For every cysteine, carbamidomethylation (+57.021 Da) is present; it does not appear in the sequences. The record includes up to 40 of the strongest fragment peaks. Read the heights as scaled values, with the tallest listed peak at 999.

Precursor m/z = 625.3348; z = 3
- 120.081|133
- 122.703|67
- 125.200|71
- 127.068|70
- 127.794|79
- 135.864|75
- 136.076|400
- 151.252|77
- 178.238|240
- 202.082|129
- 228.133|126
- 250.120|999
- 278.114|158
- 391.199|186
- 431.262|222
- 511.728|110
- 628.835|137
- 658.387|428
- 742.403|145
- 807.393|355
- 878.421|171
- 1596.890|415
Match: NYINLHSNFLNIANVK [0.90]
Elemental formula: C85H132N24O24
Monoisotopic mass: 1872.9846 Da
Precursor mass error: -1.1 ppm
Explained intensity: 73%
Bond coverage: 5 of 15
Source protein: Aminopeptidase (LOC113497103, A0A7E5VVD6)
Residues: 101-116
Measured neutral mass: 1872.983 Da
Stretches of unproven order: N1-Y2, N4-L5, H6-L10, N11-I12, A13-K16
Peaks accounted for: y4 at 431.262; y6 at 658.387; y11++ at 628.835; y13++ at 742.403; y14 at 1596.890; b2 at 278.114; b3 at 391.199; a2 at 250.120; internal-SN at 202.082; internal-IN at 228.133; imm(F) at 120.081; imm(Y) at 136.076

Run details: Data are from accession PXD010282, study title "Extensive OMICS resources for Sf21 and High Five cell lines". The study's record names Spodoptera frugiperda and Trichoplusia ni. Recorded for this sample: strain: High Five; material: cells; extract: tryptic peptides, high pH reversed-phase prefractionated; method: MaxQuant Andromeda peak list, HCD FTMS. Cleaved with trypsin. These are deconvoluted peaks, so an ion of higher charge, the precursor included, can appear at its 1+ m/z.